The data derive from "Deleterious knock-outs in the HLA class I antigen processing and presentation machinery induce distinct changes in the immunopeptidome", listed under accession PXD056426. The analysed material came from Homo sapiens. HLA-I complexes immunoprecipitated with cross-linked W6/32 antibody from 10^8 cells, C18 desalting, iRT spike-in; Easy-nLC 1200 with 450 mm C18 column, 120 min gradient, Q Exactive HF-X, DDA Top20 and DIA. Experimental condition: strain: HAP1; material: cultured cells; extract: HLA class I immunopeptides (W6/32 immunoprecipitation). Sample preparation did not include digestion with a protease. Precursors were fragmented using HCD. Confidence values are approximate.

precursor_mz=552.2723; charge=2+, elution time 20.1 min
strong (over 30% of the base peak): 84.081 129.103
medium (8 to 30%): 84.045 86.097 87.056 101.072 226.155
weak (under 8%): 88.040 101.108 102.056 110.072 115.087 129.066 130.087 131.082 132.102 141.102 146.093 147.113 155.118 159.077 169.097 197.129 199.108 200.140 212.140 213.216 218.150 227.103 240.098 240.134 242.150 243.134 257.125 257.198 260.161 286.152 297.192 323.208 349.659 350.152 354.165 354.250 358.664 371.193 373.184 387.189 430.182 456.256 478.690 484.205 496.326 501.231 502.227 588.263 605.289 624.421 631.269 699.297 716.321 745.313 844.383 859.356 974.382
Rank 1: KEENSQQQL
Reliability: 90%
Elemental formula: C44H74N14O19
Calculated mass: 1102.5255 Da
Intensity explained: 43%
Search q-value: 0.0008
From protein: Centrosomal protein of 112 kDa (CEP112, Q8N8E3)
Position in protein: 832-840
Species: Homo sapiens
Precursor neutral mass: 1102.530 Da
Order taken from the database: K1-E3
Peaks accounted for: 84.045 [imm E-H2O], 84.081 [imm K-NH3], 86.097 [imm L/I], 87.056 [imm N], 101.072 [imm Q], 101.108 [a1], 102.056 [imm E], 132.102 [y1], 240.134 [b2-H2O], 242.150 [y2-H2O], 243.134 [y2-NH3], 260.161 [y2], 349.659 [b6-H2O++], 350.152 [b6-NH3++], 358.664 [b6++], 371.193 [y3-NH3], 387.189 [b3], 484.205 [b4-NH3], 501.231 [b4], 588.263 [b5], 699.297 [b6-NH3], 716.321 [b6], 844.383 [b7]